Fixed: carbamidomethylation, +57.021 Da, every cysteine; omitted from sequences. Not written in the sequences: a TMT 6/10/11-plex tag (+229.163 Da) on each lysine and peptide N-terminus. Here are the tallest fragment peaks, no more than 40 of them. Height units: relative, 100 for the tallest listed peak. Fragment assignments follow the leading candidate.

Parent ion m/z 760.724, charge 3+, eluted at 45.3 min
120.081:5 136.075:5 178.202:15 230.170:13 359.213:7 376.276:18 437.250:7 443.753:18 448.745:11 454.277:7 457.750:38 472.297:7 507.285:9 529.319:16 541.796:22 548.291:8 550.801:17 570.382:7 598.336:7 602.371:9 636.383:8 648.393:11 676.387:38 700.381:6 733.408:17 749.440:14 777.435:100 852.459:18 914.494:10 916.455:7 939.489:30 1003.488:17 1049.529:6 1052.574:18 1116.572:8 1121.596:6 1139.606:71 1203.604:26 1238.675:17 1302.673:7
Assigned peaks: 120.081 -> imm. F, 230.170 -> whole tag, 359.213 -> b1, 437.250 -> int(HVSL), 448.745 -> b6-H2O^2, 454.277 -> y4-CH4SO, 457.750 -> b6^2, 472.297 -> b2, 507.285 -> b7^2, 529.319 -> b3, 541.796 -> b8-H2O^2, 550.801 -> b8^2, 598.336 -> b9-H2O^2, 648.393 -> a4, 676.387 -> b4, 700.381 -> y6-CH4SO, 749.440 -> a5, 777.435 -> b5, 914.494 -> b6, 916.455 -> y8-CH4SO, 1003.488 -> y9-CH4SO, 1116.572 -> y10-CH4SO, 1203.604 -> y11-CH4SO, 1302.673 -> y12-CH4SO
Rank 1: ELGFTHVSLSSEVM[Oxidation]PM[Oxidation]VR - high, 90%
Mods: oxidation on M14 and oxidation on M16; Matched intensity: 60%; Bonds covered: 8 of 17; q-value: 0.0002; Source protein: 5-oxoprolinase (Oplah, Q8K010); Residues: 210-227; Protein's organism: Mus musculus; Measured neutral mass: 2279.150 Da; Order not shown by the fragments: L9-R18

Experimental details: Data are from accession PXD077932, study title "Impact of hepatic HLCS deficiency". The material is from Mus musculus. Sample details: run type: fraction series; material: liver; genotype: Hlcs floxed; time: 24 h fasted; tmt mix: eGFP-injected control and iCre-injected Hlcs liver knockout; fraction: 2. Protein cleavage by trypsin. Note that the data were acquired on Orbitrap Fusion Lumos with HCD fragmentation.